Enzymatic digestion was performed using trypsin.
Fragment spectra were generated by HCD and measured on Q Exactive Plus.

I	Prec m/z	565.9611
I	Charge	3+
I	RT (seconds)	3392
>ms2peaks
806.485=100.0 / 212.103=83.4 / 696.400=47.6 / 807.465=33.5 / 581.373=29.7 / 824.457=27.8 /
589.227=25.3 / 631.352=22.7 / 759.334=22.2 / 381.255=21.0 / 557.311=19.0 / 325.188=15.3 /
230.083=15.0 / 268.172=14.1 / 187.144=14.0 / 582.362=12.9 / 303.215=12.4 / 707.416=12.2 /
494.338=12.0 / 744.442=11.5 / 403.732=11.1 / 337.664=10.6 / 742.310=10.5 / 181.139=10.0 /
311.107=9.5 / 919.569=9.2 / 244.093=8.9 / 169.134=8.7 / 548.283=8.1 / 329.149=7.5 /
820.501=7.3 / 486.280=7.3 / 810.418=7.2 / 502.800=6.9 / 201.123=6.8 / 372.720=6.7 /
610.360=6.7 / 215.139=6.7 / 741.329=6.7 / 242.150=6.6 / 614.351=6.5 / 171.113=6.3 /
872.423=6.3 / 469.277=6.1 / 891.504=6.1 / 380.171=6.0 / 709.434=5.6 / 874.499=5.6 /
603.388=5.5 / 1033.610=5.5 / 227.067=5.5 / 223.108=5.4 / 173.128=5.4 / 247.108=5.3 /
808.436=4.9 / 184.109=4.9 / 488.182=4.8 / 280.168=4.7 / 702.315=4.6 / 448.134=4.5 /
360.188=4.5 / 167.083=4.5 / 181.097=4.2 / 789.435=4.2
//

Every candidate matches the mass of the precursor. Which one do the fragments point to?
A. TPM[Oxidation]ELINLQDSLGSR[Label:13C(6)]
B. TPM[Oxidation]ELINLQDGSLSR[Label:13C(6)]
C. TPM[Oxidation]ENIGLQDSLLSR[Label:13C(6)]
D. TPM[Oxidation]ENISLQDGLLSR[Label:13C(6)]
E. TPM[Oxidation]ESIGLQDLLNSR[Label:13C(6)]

The answer is C, TPM[Oxidation]ENIGLQDSLLSR[Label:13C(6)].

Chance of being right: 0.99
Identified fragments: y1+ 181.139, y2+ 268.172, y3+ 381.255, y4+ 494.338, y5+ 581.373, y6+ 696.400, y7+ 824.457, y8++ 469.277, b5+ 589.227, b6+ 702.315, b7+ 759.334, b8+ 872.423, y7-H2O++ 403.732, b2-H2O+ 181.097, b7-H2O+ 741.329, b7-NH3+ 742.310, a2+ 171.113, internal PM[Oxidation]EN 488.182